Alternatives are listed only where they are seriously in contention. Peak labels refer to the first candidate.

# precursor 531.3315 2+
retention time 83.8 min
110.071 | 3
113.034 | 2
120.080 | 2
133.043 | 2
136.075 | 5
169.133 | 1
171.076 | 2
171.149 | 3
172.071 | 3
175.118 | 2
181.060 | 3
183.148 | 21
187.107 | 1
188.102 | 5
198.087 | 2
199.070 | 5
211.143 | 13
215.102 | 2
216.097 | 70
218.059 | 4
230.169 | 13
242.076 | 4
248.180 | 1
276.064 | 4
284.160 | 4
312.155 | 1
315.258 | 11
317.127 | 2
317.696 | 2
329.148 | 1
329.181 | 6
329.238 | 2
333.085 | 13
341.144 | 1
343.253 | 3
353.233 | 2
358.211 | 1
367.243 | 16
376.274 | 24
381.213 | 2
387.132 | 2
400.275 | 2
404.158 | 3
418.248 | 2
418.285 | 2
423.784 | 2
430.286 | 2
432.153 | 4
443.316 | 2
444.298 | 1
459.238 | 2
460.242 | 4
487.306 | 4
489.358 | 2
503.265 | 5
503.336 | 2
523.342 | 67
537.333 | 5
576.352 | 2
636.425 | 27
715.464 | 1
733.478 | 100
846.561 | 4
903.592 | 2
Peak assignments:
y(1) +K(tmt) 376.274
y(2) +F 523.342
y(3) +I 636.425
y(4) +P 733.478
y(4)(2+) 367.243
y(5) +L 846.561
y(5)(2+) 423.784
b(2) +TN 216.097
b(3) +L 329.181
y(4)-H2O 715.464
b(2)-H2O 198.087
b(2)-NH3 199.070
b(3)-NH3 312.155
a(2) 188.102
LP-CO internal 183.148
LP internal 211.143
PIF internal 358.211
imm(F) 120.080
whole tag 230.169
Best match: TNLPIFK(tmt) 0.98
Formula: C48[13C]4H85N10[15N]O12; Mass error: +0.1 ppm; Observed mass: 1060.648 Da; Order not fixed by the main ion series: T1-N2

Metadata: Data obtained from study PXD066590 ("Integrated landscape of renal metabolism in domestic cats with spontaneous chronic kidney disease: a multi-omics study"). The sample was taken from Felis catus. The sample: material: kidney cortex. The proteins underwent trypsin digestion. Data acquired on Orbitrap Fusion Lumos.